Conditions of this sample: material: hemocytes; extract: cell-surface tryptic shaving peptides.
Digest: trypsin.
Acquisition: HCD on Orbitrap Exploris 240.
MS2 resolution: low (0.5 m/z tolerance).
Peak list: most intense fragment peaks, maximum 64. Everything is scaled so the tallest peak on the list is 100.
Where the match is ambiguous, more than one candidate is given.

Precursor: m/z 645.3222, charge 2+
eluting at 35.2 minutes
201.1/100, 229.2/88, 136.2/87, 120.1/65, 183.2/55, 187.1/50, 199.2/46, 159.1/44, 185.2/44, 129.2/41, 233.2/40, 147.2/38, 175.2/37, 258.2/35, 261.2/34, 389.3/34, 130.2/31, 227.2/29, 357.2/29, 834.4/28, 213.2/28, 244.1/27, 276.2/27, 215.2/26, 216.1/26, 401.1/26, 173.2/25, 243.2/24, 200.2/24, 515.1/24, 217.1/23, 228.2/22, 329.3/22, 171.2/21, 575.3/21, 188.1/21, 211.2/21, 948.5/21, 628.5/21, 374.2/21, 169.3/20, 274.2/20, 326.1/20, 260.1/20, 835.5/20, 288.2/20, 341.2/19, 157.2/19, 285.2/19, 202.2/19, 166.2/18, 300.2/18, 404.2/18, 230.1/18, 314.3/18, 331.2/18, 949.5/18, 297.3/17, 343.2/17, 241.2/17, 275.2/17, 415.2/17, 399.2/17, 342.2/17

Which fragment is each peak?
m/z 147.2: y(1) +K
m/z 276.2: y(2) +E
m/z 389.3: y(3) +L
m/z 575.3: y(4) +W
m/z 834.4: y(7) +GSD
m/z 948.5: y(8) +N
m/z 229.2: b(2) +ID
m/z 342.2: b(3) +L
m/z 129.2: y(1)-H2O
m/z 258.2: y(2)-H2O
m/z 211.2: b(2)-H2O
m/z 201.1: a(2)
m/z 314.3: a(3)
m/z 159.1: W immonium

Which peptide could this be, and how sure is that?
IDLNGSDWLEK
Match confidence: 0.99

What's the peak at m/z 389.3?
The peak at m/z 389.3 comes from y(3), that is, the last 3 residues (LEK), charge 1+.